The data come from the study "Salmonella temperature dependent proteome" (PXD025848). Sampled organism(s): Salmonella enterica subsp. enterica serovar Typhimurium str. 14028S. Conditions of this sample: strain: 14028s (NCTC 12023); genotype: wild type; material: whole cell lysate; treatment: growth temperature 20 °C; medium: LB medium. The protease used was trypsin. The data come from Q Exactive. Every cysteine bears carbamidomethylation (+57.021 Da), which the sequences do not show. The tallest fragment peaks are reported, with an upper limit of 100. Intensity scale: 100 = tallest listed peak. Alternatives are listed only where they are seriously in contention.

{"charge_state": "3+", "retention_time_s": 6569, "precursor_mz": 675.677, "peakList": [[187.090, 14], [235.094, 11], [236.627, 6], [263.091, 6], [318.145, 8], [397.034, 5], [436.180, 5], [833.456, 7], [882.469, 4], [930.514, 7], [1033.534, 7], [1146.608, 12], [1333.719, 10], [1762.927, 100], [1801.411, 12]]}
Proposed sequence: MMPGYLSVLESNLTARDK (0.60)
Precursor neutral mass: 2024.009 Da
Assignments:
- a2, 235.094
- y4-NH3++, 236.627
- b2, 263.091
- internal PGY, 318.145
- y15++, 833.456
- y9, 1033.534
- y10, 1146.608
- y16, 1762.927